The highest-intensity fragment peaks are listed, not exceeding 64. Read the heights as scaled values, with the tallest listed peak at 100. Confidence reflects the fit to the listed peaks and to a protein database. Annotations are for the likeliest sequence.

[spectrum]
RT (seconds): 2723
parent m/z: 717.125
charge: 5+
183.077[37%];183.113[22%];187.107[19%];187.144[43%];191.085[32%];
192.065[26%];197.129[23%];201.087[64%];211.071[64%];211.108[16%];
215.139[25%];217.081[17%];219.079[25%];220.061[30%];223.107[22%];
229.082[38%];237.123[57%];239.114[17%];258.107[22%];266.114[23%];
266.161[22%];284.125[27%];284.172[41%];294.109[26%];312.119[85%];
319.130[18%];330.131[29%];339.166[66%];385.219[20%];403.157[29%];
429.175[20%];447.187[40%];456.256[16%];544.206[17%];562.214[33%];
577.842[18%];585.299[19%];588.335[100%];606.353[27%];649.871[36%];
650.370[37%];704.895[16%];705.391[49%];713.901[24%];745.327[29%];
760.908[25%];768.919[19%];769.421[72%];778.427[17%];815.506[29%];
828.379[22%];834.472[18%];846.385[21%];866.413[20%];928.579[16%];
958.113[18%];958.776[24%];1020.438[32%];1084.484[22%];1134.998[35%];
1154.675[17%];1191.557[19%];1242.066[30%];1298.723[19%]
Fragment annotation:
y2	284.172
y3	385.219
y4	456.256
y5	585.299
y6	745.327
y7	846.385
y16²⁺	1020.438
y17²⁺	1084.484
y18²⁺	1134.998
y19²⁺	1191.557
y20²⁺	1242.066
y20³⁺	828.379
b2	229.082
b3	330.131
y2-H2O	266.161
b2-H2O	211.071
b3-H2O	312.119
b5-H2O	562.214
a2	201.087
Best hit: [+26.0157]-DSTYSMSSTLTLTKDEYERHNSYTC[+57.0215]EATHK (0.40)
Neutral mass: 3580.589 Da

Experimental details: enzyme=trypsin. Precursors were fragmented using HCD; instrument: Q Exactive.